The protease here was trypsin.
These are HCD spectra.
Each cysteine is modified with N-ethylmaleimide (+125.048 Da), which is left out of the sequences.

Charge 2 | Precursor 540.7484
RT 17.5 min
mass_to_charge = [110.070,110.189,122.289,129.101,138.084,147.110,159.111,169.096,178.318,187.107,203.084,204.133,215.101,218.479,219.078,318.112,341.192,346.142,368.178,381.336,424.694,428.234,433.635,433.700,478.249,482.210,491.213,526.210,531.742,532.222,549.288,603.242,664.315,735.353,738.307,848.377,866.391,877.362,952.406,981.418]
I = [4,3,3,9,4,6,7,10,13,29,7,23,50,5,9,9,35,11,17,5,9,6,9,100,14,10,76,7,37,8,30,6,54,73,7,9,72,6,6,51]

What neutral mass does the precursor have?
Multiplying (m/z − 1.00728) by 2 gives a neutral mass of 1079.482 Da.

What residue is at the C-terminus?
K = lysine.

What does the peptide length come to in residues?
Its length is 10 residues.

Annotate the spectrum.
[(433.70, "y8^2+"), (491.21, "y9^2+"), (735.35, "y7"), (866.39, "y8"), (664.32, "y6"), (981.42, "y9"), (215.10, "b2"), (531.74, "precursor-H2O^2+"), (341.19, "y3"), (549.29, "y5"), (187.11, "a2"), (204.13, "y2"), (368.18, "y7^2+"), (478.25, "y4"), (346.14, "b3"), (482.21, "y9-H2O^2+"), (424.69, "y8-H2O^2+"), (129.10, "y1-H2O"), (318.11, "internal DMA"), (848.38, "y8-H2O"), (203.08, "internal MA"), (877.36, "b8"), (147.11, "y1"), (603.24, "b6"), (110.07, "immonium H")]

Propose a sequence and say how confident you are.
  VDMADAHHGK - very strong

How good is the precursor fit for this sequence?
By calculation the m/z is 540.7482, which means an error of +0.4 ppm.

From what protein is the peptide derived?
BY PROTMAP: gi|472587357|gb|EMS24856.1| phosphoglycerate mutase [Rhodosporidium toruloides NP11] gi|647401286|emb|CDR47414.1| RHTO0S14e03422g1_1 [Rhodosporidium toruloides] (FGENESH: predicted gene_2.641, A0A0K3CEI9, Rhodotorula toruloides), residues 158 to 167; number of other genes with the same peptide: 1.